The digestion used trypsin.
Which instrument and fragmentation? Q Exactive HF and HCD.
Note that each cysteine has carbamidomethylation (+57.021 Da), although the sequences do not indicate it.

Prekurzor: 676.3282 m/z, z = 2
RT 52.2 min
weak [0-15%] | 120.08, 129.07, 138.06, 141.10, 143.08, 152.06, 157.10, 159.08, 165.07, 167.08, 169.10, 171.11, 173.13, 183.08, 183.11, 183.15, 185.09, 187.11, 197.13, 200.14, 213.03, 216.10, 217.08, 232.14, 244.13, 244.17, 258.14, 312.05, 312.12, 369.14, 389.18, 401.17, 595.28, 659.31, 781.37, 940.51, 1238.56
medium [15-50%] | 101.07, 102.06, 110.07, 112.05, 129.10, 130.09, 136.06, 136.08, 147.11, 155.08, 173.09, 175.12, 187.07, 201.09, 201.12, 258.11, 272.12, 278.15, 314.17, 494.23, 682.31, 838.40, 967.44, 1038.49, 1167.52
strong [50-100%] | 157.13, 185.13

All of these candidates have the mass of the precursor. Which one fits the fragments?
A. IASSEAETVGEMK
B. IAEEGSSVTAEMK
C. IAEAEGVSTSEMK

It's C: IAEAEGVSTSEMK. Matching the b and y ions to the spectrum gives 5 for A, 7 for B and 13 for C.

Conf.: almost certain
Identified fragments: 102.06 imm E, 129.10 y1-H2O, 130.09 y1-NH3, 147.11 y1, 157.10 internal-GV, 157.13 a2, 159.08 internal-EG-CO, 169.10 internal-VS-H2O, 173.09 internal-AE-CO, 183.08 internal-AE-H2O, 185.13 b2, 187.07 internal-EG, 187.11 internal-VS, 201.09 internal-AE, 217.08 internal-SE, 244.13 internal-GVS, 258.11 internal-AEG, 272.12 internal-AEA, 278.15 y2, 314.17 b3, 389.18 y3-H2O, 401.17 internal-AEAE, 494.23 y4, 595.28 y5, 682.31 y6, 781.37 y7, 838.40 y8, 967.44 y9, 1038.49 y10, 1167.52 y11, 1238.56 y12